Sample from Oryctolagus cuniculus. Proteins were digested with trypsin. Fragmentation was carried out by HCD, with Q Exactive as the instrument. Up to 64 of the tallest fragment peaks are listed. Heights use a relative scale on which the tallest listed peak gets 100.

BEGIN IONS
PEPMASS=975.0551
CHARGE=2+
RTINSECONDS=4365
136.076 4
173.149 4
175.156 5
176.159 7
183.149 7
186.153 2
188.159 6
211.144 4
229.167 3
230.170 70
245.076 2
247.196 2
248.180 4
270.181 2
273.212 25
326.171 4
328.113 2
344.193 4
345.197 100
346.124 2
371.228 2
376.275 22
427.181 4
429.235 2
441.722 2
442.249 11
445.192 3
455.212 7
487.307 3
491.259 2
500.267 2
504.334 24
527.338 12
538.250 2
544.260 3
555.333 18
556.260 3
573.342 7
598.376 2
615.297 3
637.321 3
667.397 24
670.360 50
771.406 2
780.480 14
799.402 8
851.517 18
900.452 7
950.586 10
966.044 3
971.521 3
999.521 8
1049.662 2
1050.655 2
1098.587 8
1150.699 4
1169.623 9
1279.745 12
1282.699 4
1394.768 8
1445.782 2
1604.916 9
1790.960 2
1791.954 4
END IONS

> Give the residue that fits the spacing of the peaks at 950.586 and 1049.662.
A gap of 99.076 fits valine (V), residue mass 99.068.

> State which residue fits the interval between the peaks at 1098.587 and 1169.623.
The difference is 71.036, which corresponds to alanine (A), residue mass 71.037.

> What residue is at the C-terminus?
K, lysine.

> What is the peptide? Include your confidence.
(tmt)-DPLN(deam)ETVVALYQK(tmt), probability 99%

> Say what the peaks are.
376.28: y1 | 504.33: y2 | 667.40: y3 | 780.48: y4 | 851.52: y5 | 950.59: y6 | 1049.66: y7 | 1150.70: y8 | 1279.75: y9 | 1394.77: y10 | 1604.92: y12 | 345.20: b1 | 442.25: b2 | 555.33: b3 | 670.36: b4 | 799.40: b5 | 900.45: b6 | 999.52: b7 | 1098.59: b8 | 1169.62: b9 | 1282.70: b10 | 1445.78: b11 | 487.31: y2-NH3 | 527.34: a3 | 771.41: a5 | 971.52: a7 | 966.04: precursor-H2O 2+ | 183.15: internal PL-CO | 211.14: internal PL | 245.08: internal N(deam)E | 270.18: internal VVA | 326.17: internal PLN(deam) | 328.11: internal N(deam)ET-H2O | 346.12: internal N(deam)ET | 371.23: internal TVVA | 429.24: internal ETVV | 445.19: internal N(deam)ETV | 455.21: internal PLN(deam)E | 556.26: internal PLN(deam)ET | 136.08: imm(Y) | 230.17: whole tag

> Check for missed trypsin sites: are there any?
No missed sites.